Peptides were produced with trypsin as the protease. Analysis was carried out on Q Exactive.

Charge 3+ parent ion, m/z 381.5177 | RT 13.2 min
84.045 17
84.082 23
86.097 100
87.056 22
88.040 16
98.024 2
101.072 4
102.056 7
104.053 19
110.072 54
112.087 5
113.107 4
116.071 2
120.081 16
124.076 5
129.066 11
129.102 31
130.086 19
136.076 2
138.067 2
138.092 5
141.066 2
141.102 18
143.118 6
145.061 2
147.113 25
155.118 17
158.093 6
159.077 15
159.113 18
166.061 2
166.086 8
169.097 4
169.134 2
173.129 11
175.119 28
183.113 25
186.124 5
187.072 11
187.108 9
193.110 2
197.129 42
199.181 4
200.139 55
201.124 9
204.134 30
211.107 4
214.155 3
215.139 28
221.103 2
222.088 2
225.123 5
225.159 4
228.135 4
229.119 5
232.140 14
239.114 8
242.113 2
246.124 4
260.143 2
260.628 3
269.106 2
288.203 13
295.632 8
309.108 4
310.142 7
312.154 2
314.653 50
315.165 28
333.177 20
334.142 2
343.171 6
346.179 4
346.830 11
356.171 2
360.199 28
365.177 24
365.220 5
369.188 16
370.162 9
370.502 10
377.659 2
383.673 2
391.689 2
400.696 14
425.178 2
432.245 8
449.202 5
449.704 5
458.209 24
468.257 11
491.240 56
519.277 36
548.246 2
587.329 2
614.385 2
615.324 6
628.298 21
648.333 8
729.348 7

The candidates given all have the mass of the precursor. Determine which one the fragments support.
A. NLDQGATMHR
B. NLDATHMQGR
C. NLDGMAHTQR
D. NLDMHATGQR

B
Matched b and y fragment ions: 4 for A, 12 for B, 5 for C and 5 for D.

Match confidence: 0.99
Fragment ions: 175.12 [y1], 232.14 [y2], 360.20 [y3], 491.24 [y4], 246.12 [y4^2+], 628.30 [y5], 314.65 [y5^2+], 729.35 [y6], 365.18 [y6^2+], 400.70 [y7^2+], 458.21 [y8^2+], 228.14 [b2], 158.09 [y1-17], 343.17 [y3-17], 356.17 [y6-18^2+], 391.69 [y7-18^2+], 449.20 [y8-18^2+], 211.11 [b2-17], 87.06 [a1], 200.14 [a2], 315.17 [a3], 159.08 [DA-28 internal], 187.07 [DA internal], 201.12 [LD-28 internal], 221.10 [TH-18 internal], 229.12 [LD internal], 239.11 [TH internal], 269.11 [HM internal], 425.18 [DATH internal], 84.05 [imm Q-17], 86.10 [imm L/I], 88.04 [imm D], 101.07 [imm Q], 104.05 [imm M], 110.07 [imm H], 112.09 [imm R-17], 449.70 [y8-18^2+ 13C]